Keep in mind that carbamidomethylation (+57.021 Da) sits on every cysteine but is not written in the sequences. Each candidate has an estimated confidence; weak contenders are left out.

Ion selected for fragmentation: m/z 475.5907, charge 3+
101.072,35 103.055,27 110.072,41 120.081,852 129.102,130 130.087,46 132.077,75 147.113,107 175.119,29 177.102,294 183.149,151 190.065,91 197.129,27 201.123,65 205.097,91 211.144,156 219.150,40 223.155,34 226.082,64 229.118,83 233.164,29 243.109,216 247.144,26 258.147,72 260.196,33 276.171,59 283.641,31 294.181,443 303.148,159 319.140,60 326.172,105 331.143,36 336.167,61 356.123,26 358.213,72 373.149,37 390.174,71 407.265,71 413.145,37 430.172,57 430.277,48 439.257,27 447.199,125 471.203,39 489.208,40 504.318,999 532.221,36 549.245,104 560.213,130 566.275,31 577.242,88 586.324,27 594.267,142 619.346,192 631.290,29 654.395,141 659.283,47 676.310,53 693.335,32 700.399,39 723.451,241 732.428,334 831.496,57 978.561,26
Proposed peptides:
1. GFNQFVLDPIFK, 99%
Mods: none; Monoisotopic mass: 1423.7500 Da; Backbone bonds with an ion: 10 of 11; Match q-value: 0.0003; Protein match: Tr-type G domain-containing protein (NEMVEDRAFT_v1g162182, A7RSB9); Position in protein: 260-271; Taxon: Nematostella vectensis; Residues the ladder does not order: G1-F2
What each peak is:
101.072,35 [Q immonium] 103.055,27 [?] 110.072,41 [?] 120.081,852 [F immonium] 129.102,130 [y1-H2O] 130.087,46 [y1-NH3] 132.077,75 [?] 147.113,107 [y1] 175.119,29 [?] 177.102,294 [a2] 183.149,151 [int PI-CO] 190.065,91 [?] 197.129,27 [?] 201.123,65 [int LD-CO] 205.097,91 [b2] 211.144,156 [int PI] 219.150,40 [int FV-CO] 223.155,34 [?] 226.082,64 [?] 229.118,83 [int LD] 233.164,29 [?] 243.109,216 [int NQ] 247.144,26 [int FV] 258.147,72 [?] 260.196,33 [?] 276.171,59 [y2-H2O] 283.641,31 [?] 294.181,443 [y2] 303.148,159 [?] 319.140,60 [b3] 326.172,105 [int LDP] 331.143,36 [?] 336.167,61 [?] 356.123,26 [?] 358.213,72 [int PIF] 373.149,37 [?] 390.174,71 [int FNQ] 407.265,71 [y3] 413.145,37 [?] 430.172,57 [b4-NH3] 430.277,48 [?] 439.257,27 [int LDPI] 447.199,125 [b4] 471.203,39 [?] 489.208,40 [?] 504.318,999 [y4] 532.221,36 [?] 549.245,104 [?] 560.213,130 [?] 566.275,31 [a5] 577.242,88 [b5-NH3] 586.324,27 [?] 594.267,142 [b5] 619.346,192 [y5] 631.290,29 [?] 654.395,141 [?] 659.283,47 [?] 676.310,53 [b6-NH3] 693.335,32 [b6] 700.399,39 [?] 723.451,241 [?] 732.428,334 [y6] 831.496,57 [y7] 978.561,26 [y8]

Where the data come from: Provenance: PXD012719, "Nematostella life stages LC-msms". The sample is from Nematostella vectensis. The sample was digested using trypsin. MS used: Q Exactive. Peaks come from MaxQuant's processed lists, in which most multiply charged fragments are given as 1+.